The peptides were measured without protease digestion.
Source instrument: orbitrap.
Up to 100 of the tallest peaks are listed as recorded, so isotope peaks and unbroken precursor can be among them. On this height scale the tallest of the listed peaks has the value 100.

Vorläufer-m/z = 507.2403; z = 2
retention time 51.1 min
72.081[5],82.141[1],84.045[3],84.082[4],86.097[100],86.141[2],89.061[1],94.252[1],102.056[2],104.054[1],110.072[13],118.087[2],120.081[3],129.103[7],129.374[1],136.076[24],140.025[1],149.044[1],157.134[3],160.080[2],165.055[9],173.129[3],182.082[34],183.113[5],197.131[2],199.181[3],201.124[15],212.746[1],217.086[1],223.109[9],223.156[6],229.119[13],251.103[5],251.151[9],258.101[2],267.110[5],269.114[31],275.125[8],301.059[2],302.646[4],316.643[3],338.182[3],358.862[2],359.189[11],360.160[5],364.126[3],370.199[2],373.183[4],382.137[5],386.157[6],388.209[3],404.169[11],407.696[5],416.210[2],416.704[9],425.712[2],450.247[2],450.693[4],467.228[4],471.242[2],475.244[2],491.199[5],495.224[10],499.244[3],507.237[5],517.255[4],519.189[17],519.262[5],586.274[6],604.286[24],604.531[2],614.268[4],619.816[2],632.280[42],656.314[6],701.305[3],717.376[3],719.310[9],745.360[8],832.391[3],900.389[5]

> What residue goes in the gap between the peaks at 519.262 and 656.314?
Delta = 137.052; match: histidine (H) (residue mass 137.059).

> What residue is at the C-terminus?
Tyrosine [Y].

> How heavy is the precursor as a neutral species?
With 1.00728 as the proton mass, (m/z − 1.00728) × 2 = 1012.466 Da.

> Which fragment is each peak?
y1 +Y at 182.082, y2 +S at 269.114, y4 +HI at 519.262, y5 +H at 656.314, y7 +DE at 900.389, y7^2 at 450.693, b2 +LD at 229.119, b4 +EH at 495.224, b5 +H at 632.280, b5^2 at 316.643, b6 +I at 745.360, b6^2 at 373.183, b7 +S at 832.391, b7^2 at 416.704, y2-18 at 251.103, b5-18 at 614.268, b7-18^2 at 407.696, a2 at 201.124, a4 at 467.228, a5 at 604.286, parent^2 at 507.237, internal-HI-28 at 223.156, internal-HI at 251.151, internal-EH at 267.110, internal-HH at 275.125, internal-HIS at 338.182, internal-DEH-18 at 364.126, internal-DEH at 382.137, internal-EHH-18 at 386.157, internal-HHI at 388.209, internal-EHH at 404.169, internal-HHIS at 475.244, internal-EHHI at 517.255, imm(E-18) at 84.045, imm(L/I) at 86.097, imm(E) at 102.056, imm(H) at 110.072, imm(Y) at 136.076

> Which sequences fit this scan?
  LDEHHISY (prob. 99%)